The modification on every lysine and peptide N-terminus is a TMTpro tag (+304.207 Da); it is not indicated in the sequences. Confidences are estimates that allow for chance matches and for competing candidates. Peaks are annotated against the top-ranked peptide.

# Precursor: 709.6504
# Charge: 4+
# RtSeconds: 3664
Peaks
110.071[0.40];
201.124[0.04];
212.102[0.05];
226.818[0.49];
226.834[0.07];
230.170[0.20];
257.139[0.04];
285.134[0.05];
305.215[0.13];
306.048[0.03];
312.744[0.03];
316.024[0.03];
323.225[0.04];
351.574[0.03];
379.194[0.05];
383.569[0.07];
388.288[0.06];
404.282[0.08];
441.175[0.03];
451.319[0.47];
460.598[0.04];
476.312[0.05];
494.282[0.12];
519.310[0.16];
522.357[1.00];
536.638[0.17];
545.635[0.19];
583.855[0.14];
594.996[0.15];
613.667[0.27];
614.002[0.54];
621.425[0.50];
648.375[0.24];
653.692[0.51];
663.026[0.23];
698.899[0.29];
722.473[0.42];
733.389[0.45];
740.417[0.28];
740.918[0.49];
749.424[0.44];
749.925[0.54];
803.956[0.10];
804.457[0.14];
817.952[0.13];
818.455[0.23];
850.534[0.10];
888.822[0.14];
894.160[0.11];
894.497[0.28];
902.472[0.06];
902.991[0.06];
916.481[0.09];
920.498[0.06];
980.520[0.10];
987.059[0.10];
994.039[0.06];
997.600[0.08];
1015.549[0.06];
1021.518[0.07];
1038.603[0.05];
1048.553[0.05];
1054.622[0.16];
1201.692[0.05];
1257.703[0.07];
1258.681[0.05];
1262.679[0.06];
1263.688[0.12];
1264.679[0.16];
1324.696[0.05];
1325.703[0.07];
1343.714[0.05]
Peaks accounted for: 451.319 is y1; 522.357 is y2; 621.425 is y3; 722.473 is y4; 850.534 is y5; 997.600 is y6; 1054.622 is y7; 1201.692 is y8; 404.282 is b1; 519.310 is b2; 476.312 is b3(2+); 583.855 is b5(2+); 648.375 is b6(2+); 698.899 is b7(2+); 749.424 is b8(2+); 817.952 is b9(2+); 545.635 is b9(3+); 613.667 is b11(3+); 740.417 is b8-18(2+); 1048.553 is b13-18(2+); 201.124 is internal TV; 257.139 is internal HF-28; 285.134 is internal HF; 110.071 is immonium H; 305.215 is tag ion; 614.002 is b11(3+)+i; 740.918 is b8-18(2+)+i; 749.925 is b8(2+)+i; 818.455 is b9(2+)+i
Proposed sequence: VDKSQETTHFGFQTVAK
Chance of being right: 0.99
PTMs: only the fixed ones; Chemical formula: C109[13C]21H206N26[15N]6O37; Precursor error: -0.8 ppm; Intensity explained: 61%; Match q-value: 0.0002; Order not shown by the fragments: S4-Q5

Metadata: Digestion enzyme: trypsin. Source instrument: Orbitrap Fusion Lumos.